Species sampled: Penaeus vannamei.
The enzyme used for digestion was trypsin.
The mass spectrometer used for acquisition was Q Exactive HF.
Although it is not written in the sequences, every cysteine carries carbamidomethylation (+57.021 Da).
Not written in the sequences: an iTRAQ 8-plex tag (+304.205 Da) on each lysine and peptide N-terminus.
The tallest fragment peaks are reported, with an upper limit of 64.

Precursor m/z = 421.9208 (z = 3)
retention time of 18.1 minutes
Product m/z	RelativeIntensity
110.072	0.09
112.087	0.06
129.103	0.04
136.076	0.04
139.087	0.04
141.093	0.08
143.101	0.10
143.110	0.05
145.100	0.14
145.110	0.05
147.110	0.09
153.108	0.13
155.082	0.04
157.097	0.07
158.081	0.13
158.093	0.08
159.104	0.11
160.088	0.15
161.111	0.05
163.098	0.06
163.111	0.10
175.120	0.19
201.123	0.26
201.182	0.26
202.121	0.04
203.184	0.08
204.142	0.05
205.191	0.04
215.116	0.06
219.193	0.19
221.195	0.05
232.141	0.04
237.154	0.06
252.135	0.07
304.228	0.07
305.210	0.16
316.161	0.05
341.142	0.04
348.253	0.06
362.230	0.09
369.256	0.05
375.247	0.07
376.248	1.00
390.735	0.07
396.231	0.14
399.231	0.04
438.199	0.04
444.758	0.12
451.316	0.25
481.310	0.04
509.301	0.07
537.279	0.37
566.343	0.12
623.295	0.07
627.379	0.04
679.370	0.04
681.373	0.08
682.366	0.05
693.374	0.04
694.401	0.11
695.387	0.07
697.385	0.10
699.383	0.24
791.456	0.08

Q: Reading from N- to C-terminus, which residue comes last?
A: Residue: lysine (K).

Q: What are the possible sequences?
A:
#1 APPGADK, 99%

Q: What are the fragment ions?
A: y4^3 = 232.141, int. PPG = 252.135, intact tag = 305.210, int. PGAD = 341.142, a1 = 348.253, b1 = 376.248, y5^2 = 396.231, int. PPGAD = 438.199, y6^2 = 444.758, y1 = 451.316, y2 = 566.343, b4 = 627.379, y4 = 694.401, y5 = 791.456